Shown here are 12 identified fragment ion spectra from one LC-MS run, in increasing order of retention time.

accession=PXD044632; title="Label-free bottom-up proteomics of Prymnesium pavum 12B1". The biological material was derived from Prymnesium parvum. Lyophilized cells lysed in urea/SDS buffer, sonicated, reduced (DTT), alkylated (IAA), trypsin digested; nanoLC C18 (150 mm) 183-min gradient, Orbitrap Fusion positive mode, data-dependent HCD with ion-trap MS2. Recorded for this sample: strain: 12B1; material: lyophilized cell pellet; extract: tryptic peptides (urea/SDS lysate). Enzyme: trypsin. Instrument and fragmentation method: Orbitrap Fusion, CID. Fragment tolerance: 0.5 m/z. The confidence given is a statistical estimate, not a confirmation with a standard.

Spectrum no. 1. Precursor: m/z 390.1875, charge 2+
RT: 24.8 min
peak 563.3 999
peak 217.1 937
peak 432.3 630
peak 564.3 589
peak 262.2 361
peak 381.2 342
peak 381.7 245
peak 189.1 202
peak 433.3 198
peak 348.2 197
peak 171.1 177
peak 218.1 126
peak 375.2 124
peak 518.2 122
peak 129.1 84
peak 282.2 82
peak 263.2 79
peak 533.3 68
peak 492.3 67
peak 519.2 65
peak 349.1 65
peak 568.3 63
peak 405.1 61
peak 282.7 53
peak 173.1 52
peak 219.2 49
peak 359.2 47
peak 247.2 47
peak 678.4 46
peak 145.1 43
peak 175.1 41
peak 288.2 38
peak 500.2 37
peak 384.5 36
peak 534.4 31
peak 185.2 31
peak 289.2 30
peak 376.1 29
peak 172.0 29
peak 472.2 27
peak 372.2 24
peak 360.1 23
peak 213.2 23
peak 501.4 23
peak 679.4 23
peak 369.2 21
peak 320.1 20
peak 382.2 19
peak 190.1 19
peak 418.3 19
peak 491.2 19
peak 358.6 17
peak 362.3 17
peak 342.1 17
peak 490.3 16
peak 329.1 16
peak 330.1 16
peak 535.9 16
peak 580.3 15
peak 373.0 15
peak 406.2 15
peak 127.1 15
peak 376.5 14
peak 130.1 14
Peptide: TDMGISR (almost certain)
Precursor mass error: -5.0 ppm
Explained intensity: 64%
Source protein: Uncharacterized protein (AB1Y20_001293, A0AB34KC49)
Residues the ladder does not order: none
Assignments:
175.1 → y1
189.1 → a2
217.1 → b2
262.2 → y2
282.2 → y5^2+
348.2 → b3
375.2 → y3
376.1 → y3 isotope
381.2 → p-H2O^2+
405.1 → b4
406.2 → b4 isotope
432.3 → y4
433.3 → y4 isotope
500.2 → b5-H2O
518.2 → b5
563.3 → y5
678.4 → y6
679.4 → y6 isotope

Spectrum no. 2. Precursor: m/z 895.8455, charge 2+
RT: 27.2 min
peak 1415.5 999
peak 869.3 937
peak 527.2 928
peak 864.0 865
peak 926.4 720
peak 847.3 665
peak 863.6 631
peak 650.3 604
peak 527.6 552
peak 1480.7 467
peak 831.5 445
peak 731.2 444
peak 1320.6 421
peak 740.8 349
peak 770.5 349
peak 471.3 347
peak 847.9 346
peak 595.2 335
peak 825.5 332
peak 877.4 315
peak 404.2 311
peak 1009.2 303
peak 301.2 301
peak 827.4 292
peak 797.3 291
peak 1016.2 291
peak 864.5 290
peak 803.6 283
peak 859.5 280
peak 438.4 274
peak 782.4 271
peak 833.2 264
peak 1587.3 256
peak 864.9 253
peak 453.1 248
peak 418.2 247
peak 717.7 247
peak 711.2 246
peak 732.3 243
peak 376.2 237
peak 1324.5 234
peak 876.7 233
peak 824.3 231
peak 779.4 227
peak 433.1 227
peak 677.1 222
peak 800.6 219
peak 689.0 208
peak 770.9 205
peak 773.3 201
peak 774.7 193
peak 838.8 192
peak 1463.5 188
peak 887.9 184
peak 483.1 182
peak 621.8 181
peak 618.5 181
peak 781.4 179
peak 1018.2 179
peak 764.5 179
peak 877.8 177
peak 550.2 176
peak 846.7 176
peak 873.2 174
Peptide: YM(+15.99)C(+57.02)PC(+57.02)HGSQYDATGK (almost certain)
Precursor mass error: -5.2 ppm
Explained intensity: 30%
Source protein: plastoquinol--plastocyanin reductase (AB1Y20_010251, A0AB34K3G1)
Residues the ladder does not order: Y1-M2, P4-H6, Q9-D11, A12-K15
Assignments:
376.2 → y4
453.1 → b3-H2O
471.3 → b3
550.2 → b4-H2O
740.8 → y13^2+
782.4 → y7
847.3 → b6-H2O
869.3 → y8
926.4 → y9
1009.2 → b8
1320.6 → y12
1415.5 → b11
1463.5 → y13-NH3
1480.7 → y13

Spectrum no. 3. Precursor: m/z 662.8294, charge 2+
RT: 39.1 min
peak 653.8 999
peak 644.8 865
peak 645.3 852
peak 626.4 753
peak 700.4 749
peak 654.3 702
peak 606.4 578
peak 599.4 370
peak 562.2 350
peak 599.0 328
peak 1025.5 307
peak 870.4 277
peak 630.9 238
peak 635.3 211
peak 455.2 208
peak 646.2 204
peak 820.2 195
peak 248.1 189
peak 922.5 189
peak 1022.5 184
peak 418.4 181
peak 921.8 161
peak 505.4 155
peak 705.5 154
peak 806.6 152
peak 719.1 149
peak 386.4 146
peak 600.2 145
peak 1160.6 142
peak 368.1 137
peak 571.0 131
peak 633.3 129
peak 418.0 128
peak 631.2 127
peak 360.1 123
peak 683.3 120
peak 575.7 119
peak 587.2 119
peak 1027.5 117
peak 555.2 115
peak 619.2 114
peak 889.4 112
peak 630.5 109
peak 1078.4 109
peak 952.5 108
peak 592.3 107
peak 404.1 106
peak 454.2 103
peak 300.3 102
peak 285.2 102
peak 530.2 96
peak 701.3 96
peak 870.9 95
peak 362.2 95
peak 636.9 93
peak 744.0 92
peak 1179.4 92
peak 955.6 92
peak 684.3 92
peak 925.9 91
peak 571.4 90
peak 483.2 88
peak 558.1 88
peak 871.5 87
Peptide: GASSTDTVTSGLTK (almost certain)
Precursor mass error: -5.7 ppm
Explained intensity: 24%
Source protein: Uncharacterized protein (AB1Y20_005499, A0AB34J4I1)
Residues the ladder does not order: G1-A2, G11-L12, T13-K14
Assignments:
248.1 → y2
285.2 → b4-H2O
404.1 → b5
418.4 → y4
505.4 → y5
599.0 → y12^2+
606.4 → y6
653.8 → p-H2O^2+
705.5 → y7
806.6 → y8
889.4 → b10-H2O
1022.5 → y10
1160.6 → b13-H2O

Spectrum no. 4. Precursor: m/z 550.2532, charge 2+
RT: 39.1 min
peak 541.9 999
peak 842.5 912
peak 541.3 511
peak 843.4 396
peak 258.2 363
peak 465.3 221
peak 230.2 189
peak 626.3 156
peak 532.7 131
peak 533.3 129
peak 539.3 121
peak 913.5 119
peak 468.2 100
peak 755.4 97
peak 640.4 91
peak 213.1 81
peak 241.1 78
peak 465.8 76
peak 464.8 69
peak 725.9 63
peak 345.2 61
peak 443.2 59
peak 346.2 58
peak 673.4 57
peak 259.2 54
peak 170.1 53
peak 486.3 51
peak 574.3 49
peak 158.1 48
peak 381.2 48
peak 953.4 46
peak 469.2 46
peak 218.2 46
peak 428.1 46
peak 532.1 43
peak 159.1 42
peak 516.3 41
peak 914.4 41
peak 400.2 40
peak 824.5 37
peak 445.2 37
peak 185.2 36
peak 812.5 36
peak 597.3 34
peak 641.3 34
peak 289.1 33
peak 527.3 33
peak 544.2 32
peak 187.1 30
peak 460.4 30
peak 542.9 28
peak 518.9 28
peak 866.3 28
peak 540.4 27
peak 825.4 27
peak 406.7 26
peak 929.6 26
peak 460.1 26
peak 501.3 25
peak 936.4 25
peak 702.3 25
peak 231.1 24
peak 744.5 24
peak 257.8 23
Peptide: WASDTASYAK (almost certain)
Precursor mass error: -5.8 ppm
Explained intensity: 51%
Source protein: ENTH domain-containing protein (AB1Y20_016550, A0AB34ID40)
Residues the ladder does not order: none
Assignments:
218.2 → y2
230.2 → a2
258.2 → b2
345.2 → b3
381.2 → y3
468.2 → y4
533.3 → a5
539.3 → y5
540.4 → y5 isotope
541.3 → p-H2O^2+
640.4 → y6
641.3 → y6 isotope
755.4 → y7
824.5 → y8-H2O
842.5 → y8
843.4 → y8 isotope
913.5 → y9
914.4 → y9 isotope
953.4 → b9

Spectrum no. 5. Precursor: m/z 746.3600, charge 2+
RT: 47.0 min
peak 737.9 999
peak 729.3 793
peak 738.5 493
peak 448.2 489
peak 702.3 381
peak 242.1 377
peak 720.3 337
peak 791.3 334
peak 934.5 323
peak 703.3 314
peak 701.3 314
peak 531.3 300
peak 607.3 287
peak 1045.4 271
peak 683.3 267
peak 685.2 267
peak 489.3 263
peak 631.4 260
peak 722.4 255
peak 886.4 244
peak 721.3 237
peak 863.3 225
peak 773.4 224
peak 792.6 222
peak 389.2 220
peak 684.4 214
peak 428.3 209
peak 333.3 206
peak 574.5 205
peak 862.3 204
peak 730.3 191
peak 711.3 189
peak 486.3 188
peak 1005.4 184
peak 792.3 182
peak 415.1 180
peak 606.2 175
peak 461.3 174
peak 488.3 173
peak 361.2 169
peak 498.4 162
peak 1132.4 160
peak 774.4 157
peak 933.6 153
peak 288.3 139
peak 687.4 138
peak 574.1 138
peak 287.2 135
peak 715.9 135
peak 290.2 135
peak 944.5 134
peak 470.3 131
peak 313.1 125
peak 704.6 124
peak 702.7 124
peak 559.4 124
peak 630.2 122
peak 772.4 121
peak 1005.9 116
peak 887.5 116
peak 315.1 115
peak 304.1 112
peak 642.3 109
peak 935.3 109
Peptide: ASMVVAAAANGTSADR (almost certain)
Precursor mass error: -6.2 ppm
Explained intensity: 29%
Source protein: Actin-related protein 3 (AB1Y20_006633, A0AB34IYB2)
Residues the ladder does not order: A1-V4, G11-T12, A14-R16
Assignments:
290.2 → y2 or b3
361.2 → y3
389.2 → b4
448.2 → y4
488.3 → b5
531.3 → a6
606.2 → y6
630.2 → b7
683.3 → b8-H2O
701.3 → b8
702.3 → y7-H2O or y15-H2O^2+
720.3 → y7
772.4 → b9
791.3 → y8
792.3 → y8 isotope
862.3 → y9
886.4 → b10
887.5 → b10 isotope

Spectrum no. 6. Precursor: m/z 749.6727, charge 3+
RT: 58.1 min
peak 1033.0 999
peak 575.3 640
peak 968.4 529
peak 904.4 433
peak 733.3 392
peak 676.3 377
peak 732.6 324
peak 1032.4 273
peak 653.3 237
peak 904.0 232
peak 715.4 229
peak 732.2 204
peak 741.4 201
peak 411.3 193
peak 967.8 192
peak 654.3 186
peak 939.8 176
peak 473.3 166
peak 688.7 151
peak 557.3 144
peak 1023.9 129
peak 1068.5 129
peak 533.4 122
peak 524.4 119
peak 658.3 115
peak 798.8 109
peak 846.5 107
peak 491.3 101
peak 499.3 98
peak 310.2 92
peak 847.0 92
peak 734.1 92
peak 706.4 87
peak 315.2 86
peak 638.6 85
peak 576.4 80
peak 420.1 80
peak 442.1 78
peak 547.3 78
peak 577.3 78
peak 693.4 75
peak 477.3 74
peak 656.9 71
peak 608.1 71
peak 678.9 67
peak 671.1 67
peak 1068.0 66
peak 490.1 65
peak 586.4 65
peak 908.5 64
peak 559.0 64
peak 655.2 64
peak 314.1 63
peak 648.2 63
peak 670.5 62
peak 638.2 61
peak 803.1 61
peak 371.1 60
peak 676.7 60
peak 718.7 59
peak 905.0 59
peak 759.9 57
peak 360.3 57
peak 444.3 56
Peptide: LAEGADSSAAVHDDGVVYEADR (highly likely)
Precursor mass error: -5.5 ppm
Explained intensity: 17%
Source protein: Uncharacterized protein (AB1Y20_014574, A0AB34ICF1)
Residues the ladder does not order: L1-A2, S7-V11, H12-D14, G15-V17, E19-R22
Assignments:
314.1 → b3
371.1 → b4
442.1 → b5
473.3 → y4-NH3
490.1 → y4
557.3 → b6
638.6 → y11^2+
653.3 → y5
670.5 → b14^2+
688.7 → y20^3+
908.5 → y8
967.8 → y19^2+
1032.4 → y20^2+

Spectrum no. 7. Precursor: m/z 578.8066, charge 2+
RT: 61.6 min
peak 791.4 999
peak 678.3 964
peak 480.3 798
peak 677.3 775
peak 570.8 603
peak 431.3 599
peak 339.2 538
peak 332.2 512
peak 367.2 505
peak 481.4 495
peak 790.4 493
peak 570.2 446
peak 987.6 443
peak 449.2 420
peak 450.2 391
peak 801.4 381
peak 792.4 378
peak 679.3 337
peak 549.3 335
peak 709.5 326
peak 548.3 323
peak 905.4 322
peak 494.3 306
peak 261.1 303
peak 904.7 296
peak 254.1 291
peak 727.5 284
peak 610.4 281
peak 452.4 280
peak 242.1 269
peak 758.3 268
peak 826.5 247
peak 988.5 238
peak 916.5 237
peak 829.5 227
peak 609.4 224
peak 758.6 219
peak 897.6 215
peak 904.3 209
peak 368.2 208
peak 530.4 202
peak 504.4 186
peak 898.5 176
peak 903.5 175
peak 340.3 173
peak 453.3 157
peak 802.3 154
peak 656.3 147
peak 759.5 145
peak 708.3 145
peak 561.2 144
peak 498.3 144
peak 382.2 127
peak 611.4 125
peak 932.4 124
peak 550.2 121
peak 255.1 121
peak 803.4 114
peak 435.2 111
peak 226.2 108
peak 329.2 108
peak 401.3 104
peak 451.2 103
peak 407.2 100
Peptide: GPVLIEVNC(+57.02)R (almost certain)
Precursor mass error: -7.2 ppm
Explained intensity: 25%
Source protein: ATP-grasp domain-containing protein (AB1Y20_018302, A0AB34JRC0)
Residues the ladder does not order: G1-V3, N8-R10
Assignments:
226.2 → a3
254.1 → b3
339.2 → y5^2+ or a4
367.2 → b4
449.2 → y3
480.3 → b5
548.3 → y4
609.4 → b6
677.3 → y5
708.3 → b7
790.4 → y6
903.5 → y7

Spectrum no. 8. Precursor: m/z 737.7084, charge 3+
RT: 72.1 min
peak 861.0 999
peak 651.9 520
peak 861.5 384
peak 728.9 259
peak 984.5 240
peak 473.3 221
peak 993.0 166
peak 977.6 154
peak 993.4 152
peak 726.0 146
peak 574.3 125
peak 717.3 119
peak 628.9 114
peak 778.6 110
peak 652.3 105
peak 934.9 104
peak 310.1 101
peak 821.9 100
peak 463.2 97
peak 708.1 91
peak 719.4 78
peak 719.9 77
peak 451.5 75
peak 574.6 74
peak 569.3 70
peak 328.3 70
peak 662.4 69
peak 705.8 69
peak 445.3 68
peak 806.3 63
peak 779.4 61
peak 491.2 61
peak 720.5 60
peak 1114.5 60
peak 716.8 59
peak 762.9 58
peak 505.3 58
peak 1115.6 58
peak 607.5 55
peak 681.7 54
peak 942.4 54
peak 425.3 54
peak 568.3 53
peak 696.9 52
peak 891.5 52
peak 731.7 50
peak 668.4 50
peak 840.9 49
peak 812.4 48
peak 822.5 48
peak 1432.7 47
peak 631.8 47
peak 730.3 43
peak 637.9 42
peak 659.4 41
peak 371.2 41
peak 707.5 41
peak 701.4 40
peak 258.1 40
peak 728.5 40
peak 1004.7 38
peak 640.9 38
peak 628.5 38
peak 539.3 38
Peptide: LLTYPM(+15.99)PPASDGHAQQVLTR (highly likely)
Precursor mass error: -5.4 ppm
Explained intensity: 38%
Source protein: V-type proton ATPase subunit H (AB1Y20_004978, A0AB34J4X6)
Residues the ladder does not order: M6-D11, G12-R20
Assignments:
258.1 → y2-H2O
310.1 → b3-H2O
328.3 → b3
371.2 → y3-H2O
463.2 → a4
473.3 → b4-H2O
491.2 → b4
505.3 → y9^2+
574.3 → y16^3+
628.9 → y17^3+
717.3 → b6-H2O
812.4 → y15^2+
861.0 → y16^2+
942.4 → y17^2+
984.5 → y18-NH3^2+ or y18-H2O^2+
993.0 → y18^2+

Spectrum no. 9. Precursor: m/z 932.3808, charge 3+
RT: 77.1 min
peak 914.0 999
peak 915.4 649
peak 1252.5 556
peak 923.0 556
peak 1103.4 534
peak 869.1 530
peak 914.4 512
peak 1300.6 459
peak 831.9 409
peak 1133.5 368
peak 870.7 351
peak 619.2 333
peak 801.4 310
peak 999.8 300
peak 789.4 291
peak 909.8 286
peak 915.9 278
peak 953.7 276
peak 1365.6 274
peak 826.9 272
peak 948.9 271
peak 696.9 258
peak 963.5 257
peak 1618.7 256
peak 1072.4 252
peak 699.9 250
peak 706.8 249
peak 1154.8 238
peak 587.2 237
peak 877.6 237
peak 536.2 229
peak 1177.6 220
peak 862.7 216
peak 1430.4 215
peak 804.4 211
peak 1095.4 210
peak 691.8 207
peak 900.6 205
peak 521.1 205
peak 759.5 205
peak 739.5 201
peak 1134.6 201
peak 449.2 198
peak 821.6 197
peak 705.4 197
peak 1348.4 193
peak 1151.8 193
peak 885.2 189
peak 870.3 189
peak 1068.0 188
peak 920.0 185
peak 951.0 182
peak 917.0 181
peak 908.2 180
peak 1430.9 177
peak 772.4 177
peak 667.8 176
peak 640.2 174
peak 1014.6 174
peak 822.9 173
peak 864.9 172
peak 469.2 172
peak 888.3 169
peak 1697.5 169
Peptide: GQRPC(+57.02)ADGC(+57.02)MPSLLGDGEC(+57.02)DAVC(+57.02)NR (highly likely)
Precursor mass error: -5.1 ppm
Explained intensity: 18%
Source protein: Kringle-containing protein marking the eye and the nose (AB1Y20_006988, A0AB34IZN4)
Residues the ladder does not order: G1-Q2, R3-M10, P11-L13, G15-D20, A21-V22, C23-R25
Assignments:
449.2 → y3
619.2 → y5
772.4 → b14^2+
831.9 → y15^2+
870.7 → y23^3+
1133.5 → b10
1134.6 → b10 isotope
1177.6 → y10-H2O
1252.5 → y11
1365.6 → y12

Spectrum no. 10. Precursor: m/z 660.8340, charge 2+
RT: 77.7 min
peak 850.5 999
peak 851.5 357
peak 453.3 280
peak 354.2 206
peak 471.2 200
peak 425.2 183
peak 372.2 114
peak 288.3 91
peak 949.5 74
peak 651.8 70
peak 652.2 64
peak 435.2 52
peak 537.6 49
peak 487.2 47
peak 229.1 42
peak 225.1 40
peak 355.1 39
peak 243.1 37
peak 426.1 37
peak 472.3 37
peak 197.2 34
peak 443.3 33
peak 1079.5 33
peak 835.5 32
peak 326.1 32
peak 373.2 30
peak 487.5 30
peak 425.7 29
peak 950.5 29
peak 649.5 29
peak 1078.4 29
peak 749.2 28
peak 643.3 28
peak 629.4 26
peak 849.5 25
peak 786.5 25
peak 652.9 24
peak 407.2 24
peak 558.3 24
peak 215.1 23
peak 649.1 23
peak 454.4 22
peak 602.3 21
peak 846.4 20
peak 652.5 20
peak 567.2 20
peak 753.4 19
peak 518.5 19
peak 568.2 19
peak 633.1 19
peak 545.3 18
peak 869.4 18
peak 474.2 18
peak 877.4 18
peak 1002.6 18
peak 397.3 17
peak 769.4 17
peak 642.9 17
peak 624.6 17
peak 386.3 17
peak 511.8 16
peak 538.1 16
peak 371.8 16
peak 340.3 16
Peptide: ELEVPGELYGSK (almost certain)
Precursor mass error: -5.6 ppm
Explained intensity: 64%
Source protein: Vacuolar protein sorting-associated protein 26 (AB1Y20_009644, A0AB34K544)
Residues the ladder does not order: E1-L2, P5-K12
Assignments:
215.1 → a2
225.1 → b2-H2O
243.1 → b2
354.2 → b3-H2O
372.2 → b3
373.2 → b3 isotope
425.7 → y8^2+
443.3 → a4
453.3 → b4-H2O
471.2 → b4
472.3 → b4 isotope
651.8 → p-H2O^2+
849.5 → b8-H2O
850.5 → y8
851.5 → y8 isotope
949.5 → y9
950.5 → y9 isotope

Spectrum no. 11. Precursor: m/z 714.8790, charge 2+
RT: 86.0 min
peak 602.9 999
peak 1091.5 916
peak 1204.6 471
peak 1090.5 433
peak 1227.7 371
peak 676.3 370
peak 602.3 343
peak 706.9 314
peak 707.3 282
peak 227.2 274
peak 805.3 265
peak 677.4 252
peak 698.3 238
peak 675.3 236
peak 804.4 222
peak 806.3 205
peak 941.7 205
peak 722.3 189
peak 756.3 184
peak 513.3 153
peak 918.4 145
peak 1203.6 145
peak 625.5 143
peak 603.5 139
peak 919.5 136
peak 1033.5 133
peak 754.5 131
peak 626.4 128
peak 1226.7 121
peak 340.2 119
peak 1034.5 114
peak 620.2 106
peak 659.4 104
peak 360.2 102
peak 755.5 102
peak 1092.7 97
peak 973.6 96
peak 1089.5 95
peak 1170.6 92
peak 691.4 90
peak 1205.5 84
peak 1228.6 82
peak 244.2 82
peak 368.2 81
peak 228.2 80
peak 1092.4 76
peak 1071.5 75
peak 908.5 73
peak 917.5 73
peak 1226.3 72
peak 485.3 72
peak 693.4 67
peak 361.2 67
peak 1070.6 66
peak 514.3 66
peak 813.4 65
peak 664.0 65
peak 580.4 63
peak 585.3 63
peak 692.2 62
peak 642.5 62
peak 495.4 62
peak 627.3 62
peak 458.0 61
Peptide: LLIGDLEGEEGVGK (highly likely)
Precursor mass error: -5.1 ppm
Explained intensity: 17%
Source protein: ABC transporter domain-containing protein (AB1Y20_015341, A0AB34K0K0)
Residues the ladder does not order: G4-D5, G8-E10, G11-K14
Assignments:
227.2 → b2
340.2 → b3
360.2 → y4
495.4 → b5-NH3
625.5 → b6
675.3 → y7
706.9 → p-NH3^2+
754.5 → b7
804.4 → y8
917.5 → y9
1071.5 → y11-H2O
1089.5 → y11

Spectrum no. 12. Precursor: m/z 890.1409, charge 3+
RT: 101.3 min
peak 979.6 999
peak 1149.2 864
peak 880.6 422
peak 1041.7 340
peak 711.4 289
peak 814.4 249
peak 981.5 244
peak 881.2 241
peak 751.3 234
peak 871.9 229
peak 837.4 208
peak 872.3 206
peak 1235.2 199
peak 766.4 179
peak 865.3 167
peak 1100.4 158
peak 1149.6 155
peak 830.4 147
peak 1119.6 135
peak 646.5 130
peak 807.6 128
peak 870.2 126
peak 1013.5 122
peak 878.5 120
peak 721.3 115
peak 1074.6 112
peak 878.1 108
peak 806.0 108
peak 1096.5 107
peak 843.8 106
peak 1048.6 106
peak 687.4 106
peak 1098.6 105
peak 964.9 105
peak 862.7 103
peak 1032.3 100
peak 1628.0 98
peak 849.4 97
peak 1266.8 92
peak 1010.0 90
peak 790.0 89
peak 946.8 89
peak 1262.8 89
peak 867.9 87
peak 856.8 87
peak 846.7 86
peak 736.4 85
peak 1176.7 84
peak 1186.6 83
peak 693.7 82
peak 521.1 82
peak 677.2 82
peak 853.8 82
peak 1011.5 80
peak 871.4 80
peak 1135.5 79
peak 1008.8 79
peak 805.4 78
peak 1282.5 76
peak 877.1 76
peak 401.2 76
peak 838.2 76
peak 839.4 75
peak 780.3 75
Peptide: AQTAPLEPPPRVEAVAPWAAVDGLGR (highly likely)
Precursor mass error: -4.6 ppm
Explained intensity: 34%
Source protein: pyridoxal 5'-phosphate synthase (glutamine hydrolyzing) (AB1Y20_006409, A0AB34J3V0)
Residues the ladder does not order: A1-Q2, T3-A4, P5-E7, P8-E13, A14-A16, P17-A19, A20-R26
Assignments:
687.4 → y7
693.7 → b13^2+
711.4 → b7
805.4 → b16-H2O^2+
814.4 → b16^2+
979.6 → y19^2+
1041.7 → y10
1149.2 → y22^2+
1235.2 → y24^2+
1282.5 → y13
1628.0 → b16